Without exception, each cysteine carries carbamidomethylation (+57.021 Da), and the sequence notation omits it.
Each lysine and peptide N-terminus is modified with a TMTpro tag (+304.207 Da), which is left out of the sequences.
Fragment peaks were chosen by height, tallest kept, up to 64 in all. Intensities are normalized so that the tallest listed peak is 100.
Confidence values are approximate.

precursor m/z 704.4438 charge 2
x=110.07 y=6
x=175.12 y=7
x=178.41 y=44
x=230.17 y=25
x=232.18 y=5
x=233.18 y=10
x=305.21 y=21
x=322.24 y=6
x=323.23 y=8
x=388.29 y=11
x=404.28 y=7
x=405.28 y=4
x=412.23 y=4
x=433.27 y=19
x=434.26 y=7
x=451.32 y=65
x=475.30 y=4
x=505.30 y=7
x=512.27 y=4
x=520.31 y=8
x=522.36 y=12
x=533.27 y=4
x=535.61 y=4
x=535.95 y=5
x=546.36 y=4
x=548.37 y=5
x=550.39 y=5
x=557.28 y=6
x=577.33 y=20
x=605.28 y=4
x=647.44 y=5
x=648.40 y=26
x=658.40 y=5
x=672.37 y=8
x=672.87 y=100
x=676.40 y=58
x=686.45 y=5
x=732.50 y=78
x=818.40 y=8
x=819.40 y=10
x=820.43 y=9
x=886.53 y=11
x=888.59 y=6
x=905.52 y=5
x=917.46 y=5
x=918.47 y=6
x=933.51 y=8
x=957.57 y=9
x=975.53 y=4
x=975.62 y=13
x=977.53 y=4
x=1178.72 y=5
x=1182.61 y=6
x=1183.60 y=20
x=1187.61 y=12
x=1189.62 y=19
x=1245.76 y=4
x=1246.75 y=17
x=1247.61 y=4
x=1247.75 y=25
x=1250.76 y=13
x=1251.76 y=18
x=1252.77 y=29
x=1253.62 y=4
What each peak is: 451.32 -> y_1 +K, 522.36 -> y_2 +A, 732.50 -> y_4 +PL, 888.59 -> y_6 +GV, 975.62 -> y_7 +S, 433.27 -> b_1 +Q, 520.31 -> b_2 +S, 577.33 -> b_3 +G, 676.40 -> b_4 +V, 886.53 -> b_6 +PL, 957.57 -> b_7 +A, 405.28 -> a_1, 648.40 -> a_4, 305.21 -> whole tag
Putative peptide: QSGVPLAK
Chance of being right: 0.99
Mods: only the fixed ones | Molecular formula: C51[13C]14H112N12[15N]4O17 | Calculated monoisotopic mass: 1406.8742 Da | Precursor mass error: -0.9 ppm | Backbone bonds with an ion: 6 of 7 | Protein: HEAT repeat-containing protein 1 (HEATR1, Q9H583) | Position in protein: 168-175 | Precursor neutral mass: 1406.873 Da | Order not shown by the fragments: P5-L6

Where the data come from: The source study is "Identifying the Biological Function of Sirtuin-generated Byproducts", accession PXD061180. Taxon: Homo sapiens. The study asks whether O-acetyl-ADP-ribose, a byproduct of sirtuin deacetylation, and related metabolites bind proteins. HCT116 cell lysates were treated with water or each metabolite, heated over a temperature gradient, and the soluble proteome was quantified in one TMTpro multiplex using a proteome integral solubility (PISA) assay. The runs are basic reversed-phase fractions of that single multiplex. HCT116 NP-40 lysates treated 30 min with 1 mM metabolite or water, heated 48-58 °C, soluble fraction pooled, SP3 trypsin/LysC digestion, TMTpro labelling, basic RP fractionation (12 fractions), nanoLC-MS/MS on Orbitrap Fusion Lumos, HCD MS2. Recorded for this sample: strain: HCT116; material: cell lysate; extract: soluble fraction after 48-58 °C heat gradient; multiplexed treatments: water control, O-acetyl-ADP-ribose, ADP-ribose, nicotinamide, NAD, AMP (1 mM each). Peptides were generated by digestion with trypsin. Fragment spectra were generated by HCD and measured on Orbitrap Fusion Lumos.